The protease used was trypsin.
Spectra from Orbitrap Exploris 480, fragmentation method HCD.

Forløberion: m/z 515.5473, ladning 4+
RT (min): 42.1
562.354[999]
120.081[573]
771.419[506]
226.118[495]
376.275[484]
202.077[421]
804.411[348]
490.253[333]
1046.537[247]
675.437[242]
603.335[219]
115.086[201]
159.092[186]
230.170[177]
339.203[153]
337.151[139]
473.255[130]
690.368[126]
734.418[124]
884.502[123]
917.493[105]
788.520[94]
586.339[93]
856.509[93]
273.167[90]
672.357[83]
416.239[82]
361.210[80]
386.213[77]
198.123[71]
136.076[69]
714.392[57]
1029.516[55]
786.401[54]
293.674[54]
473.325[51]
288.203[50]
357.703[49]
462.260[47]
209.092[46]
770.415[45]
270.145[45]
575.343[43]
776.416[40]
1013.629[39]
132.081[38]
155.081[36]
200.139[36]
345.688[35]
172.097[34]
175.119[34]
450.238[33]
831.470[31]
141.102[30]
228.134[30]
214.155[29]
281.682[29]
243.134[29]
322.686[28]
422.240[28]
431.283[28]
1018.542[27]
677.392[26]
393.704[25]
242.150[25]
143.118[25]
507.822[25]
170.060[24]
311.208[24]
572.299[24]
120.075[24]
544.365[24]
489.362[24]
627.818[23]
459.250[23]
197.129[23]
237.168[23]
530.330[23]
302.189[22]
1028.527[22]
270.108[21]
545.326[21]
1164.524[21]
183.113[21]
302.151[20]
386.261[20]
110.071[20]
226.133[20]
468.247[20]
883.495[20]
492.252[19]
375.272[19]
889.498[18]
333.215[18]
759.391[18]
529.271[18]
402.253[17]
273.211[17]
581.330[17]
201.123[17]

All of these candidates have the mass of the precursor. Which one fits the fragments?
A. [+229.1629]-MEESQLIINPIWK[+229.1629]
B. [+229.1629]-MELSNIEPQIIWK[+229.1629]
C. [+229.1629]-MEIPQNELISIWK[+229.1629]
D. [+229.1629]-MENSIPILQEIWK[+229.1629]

B. b and y ions that find a matching peak: 6 for A, 13 for B, 7 for C and 7 for D.

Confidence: 99%
Marked peaks: 159.09 [immonium W], 183.11 [int(LS-H2O)], 198.12 [int(PQ-CO)], 200.14 [int(NI-CO)], 201.12 [int(LS)], 214.16 [int(QI-CO)], 226.12 [int(PQ)], 228.13 [int(NI)], 230.17 [intact tag], 242.15 [int(QI)], 243.13 [int(EL)], 273.17 [y2-NH3++], 281.68 [y2++], 333.22 [a1+], 339.20 [int(PQI)], 361.21 [b1+], 376.28 [y1+], 462.26 [a2+], 468.25 [int(IEPQ)], 490.25 [b2+], 545.33 [y2-NH3+], 562.35 [y2+], 575.34 [a3+], 603.34 [b3+], 672.36 [b4-H2O+], 675.44 [y3+], 690.37 [b4+], 776.42 [a5+], 786.40 [b5-H2O+], 788.52 [y4+], 804.41 [b5+], 889.50 [a6+], 917.49 [b6+], 1013.63 [y6+], 1018.54 [a7+], 1028.53 [b7-H2O+], 1029.52 [b7-NH3+], 1046.54 [b7+]